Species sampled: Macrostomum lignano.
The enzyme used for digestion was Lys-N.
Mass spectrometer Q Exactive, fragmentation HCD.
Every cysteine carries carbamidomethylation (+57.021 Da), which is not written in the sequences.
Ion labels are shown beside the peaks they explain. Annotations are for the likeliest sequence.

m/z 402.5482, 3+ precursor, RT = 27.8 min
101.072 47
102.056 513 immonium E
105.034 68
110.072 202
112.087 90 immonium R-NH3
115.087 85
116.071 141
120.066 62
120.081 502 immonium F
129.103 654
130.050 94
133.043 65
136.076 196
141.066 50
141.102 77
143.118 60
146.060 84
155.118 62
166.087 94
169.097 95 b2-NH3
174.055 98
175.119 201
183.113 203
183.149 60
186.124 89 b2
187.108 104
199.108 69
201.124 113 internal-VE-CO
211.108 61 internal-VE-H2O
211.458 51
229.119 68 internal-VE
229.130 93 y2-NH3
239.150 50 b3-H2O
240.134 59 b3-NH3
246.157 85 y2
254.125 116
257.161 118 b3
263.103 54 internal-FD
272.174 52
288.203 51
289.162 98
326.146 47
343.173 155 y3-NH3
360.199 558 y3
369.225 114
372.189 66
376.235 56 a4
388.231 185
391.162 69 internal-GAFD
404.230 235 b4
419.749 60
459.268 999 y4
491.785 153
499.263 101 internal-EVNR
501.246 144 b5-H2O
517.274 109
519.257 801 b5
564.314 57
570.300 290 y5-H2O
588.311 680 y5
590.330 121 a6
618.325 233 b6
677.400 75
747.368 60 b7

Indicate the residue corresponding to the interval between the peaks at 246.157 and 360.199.
The gap is 114.042, which matches asparagine (N), residue mass 114.043.

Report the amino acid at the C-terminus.
The residue is alanine (A).

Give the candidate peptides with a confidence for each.
KGAFDVEVNRA
Est. probability: 99%
Other possibilities: none found